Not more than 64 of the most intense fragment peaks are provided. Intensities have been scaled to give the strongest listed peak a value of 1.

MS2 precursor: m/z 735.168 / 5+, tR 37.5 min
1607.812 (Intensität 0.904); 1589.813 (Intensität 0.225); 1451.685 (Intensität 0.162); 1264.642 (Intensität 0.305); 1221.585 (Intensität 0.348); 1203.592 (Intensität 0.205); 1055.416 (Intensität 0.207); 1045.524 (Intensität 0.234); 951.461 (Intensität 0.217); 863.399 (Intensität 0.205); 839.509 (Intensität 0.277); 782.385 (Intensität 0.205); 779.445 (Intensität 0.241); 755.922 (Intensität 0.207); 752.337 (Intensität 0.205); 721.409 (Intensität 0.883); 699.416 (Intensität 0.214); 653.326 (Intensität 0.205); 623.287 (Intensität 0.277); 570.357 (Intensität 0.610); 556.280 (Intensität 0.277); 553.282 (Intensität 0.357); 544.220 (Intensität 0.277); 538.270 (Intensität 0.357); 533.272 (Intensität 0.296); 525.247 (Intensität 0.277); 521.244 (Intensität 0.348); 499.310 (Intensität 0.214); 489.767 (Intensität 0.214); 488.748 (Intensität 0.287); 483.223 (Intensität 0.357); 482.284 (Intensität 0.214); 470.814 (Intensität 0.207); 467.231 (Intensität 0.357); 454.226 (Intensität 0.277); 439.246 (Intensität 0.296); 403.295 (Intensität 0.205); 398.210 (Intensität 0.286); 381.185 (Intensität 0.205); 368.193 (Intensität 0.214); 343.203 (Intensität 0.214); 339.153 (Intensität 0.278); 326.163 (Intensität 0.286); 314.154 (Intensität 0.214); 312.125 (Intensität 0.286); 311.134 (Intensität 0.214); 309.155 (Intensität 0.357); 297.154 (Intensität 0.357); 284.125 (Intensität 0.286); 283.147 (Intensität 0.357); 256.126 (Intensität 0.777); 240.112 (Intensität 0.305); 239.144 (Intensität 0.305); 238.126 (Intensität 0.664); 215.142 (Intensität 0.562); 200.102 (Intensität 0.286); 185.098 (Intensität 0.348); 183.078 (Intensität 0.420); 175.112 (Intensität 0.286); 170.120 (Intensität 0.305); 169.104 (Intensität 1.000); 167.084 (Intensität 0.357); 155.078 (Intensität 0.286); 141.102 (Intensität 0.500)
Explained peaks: 283.147: b3-H2O | 284.125: b3-NH3 | 368.193: internal-APAQ | 381.185: b4-NH3 | 398.210: b4 | 467.231: b5-H2O | 482.284: y4-NH3 | 499.310: y4 | 538.270: b6-H2O | 556.280: b6 | 570.357: y5 | 653.326: b7 | 721.409: y7-NH3 | 1264.642: y12-NH3 | 1451.685: y29-H2O++ | 1589.813: y16-H2O | 1607.812: y16
Sequence: ATQPSAPVEQAQEAPAQTSTAPASAPSEETPAAPARR
Estimated probability: 60%
Close rivals: anything else [40%]

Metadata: The sample was obtained from Corynebacterium glutamicum ATCC 13032. The sample: strain: ATCC 13032; genotype: wild type; material: cells; medium: glucose minimal medium; time: late exponential phase; treatment: regular iron; dose: 36 µM iron. Proteins were subjected to digestion with trypsin. Measurements were performed with TripleTOF 6600 as the instrument.